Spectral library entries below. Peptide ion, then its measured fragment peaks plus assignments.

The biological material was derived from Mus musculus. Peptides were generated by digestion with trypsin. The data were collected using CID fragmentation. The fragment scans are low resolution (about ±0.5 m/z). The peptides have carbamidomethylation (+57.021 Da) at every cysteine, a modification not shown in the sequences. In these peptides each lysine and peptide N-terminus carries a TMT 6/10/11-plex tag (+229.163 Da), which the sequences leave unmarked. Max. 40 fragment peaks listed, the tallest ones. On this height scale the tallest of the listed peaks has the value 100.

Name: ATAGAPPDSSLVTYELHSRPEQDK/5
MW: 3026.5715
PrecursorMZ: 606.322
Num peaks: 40
301.2 3
349.7 12 b6(2+)
376.1 4 y1
409.3 6
447.0 3
471.8 2
530.1 8 b4
531.0 2 b4 isotope
544.6 19 y7(2+)
564.3 4
571.3 6
573.0 7
574.2 8
578.0 5
578.9 3
579.8 12
583.1 8
583.8 3
585.3 3
597.1 6
600.1 3
601.3 59 b5
613.3 18 y8(2+)
625.2 3
648.7 3
669.9 12 y9(2+)
677.7 3
696.0 3
706.7 7
734.1 4
734.9 3
745.0 8
771.4 5
777.4 100 y18(3+) or b7-H2O
779.1 2
797.3 3
809.8 40 y19(3+)
815.5 4
866.6 6 y12(2+)
1089.2 3
Match confidence: very strong

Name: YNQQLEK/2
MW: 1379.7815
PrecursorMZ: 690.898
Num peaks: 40
230.1 10
376.2 31 y1
393.3 11
447.4 10
505.1 16 y2
507.1 8 b2
561.3 14
613.6 7
618.3 14 y3
635.2 7 b3
636.3 7
642.2 12
665.2 7
674.3 8
675.5 12
682.2 100
686.2 22
695.6 11
696.4 9
703.4 9
733.3 17
734.1 13
738.7 9
746.3 12 y4
763.2 15 b4
771.4 20
795.2 14
814.1 9
868.9 11
874.3 8 y5
876.3 10 b5
988.4 27 y6
997.4 6
1005.4 27 b6
1151.4 10
1222.5 16
1223.5 32
1224.5 7
1225.4 17
1226.5 26
Match confidence: very strong

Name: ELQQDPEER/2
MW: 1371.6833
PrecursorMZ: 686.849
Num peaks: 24
304.3 11 y2
359.2 2 b1
472.3 2 b2
473.2 1
474.2 2
513.2 2
530.3 83 y4
531.3 5 y4 isotope
600.3 2 b3
634.4 2
651.9 1
654.1 1
665.4 1
669.1 3
670.1 1
678.1 5 precursor-H2O(2+)
728.3 2 b4
746.4 1
843.4 100 b5
901.2 1
1014.5 3 y8
1069.6 10 b7
1198.4 3 b8
1215.4 1
Match confidence: very strong

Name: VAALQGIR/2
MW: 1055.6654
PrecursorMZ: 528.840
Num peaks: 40
175.1 17 y1
230.2 38
301.2 29 a1
328.2 17
329.2 37 b1 or y6(2+)
376.3 11
385.2 19
400.2 20 b2
447.1 13
464.3 9
471.2 28 b3
473.1 9 y4
492.0 16
493.6 18
494.4 11
497.0 11
498.0 16
502.1 72
507.7 33
510.4 23
511.2 32
512.4 39
513.8 14
517.0 12
519.9 73 precursor-H2O(2+)
522.6 30
584.2 34 b4
586.2 14 y5
657.2 21 y6
712.3 39 b5
713.7 9
728.3 100 y7
769.2 56 b6
827.4 29
882.3 46 b7
898.3 26
899.3 41
900.3 27
901.3 28
902.4 40
Match confidence: very strong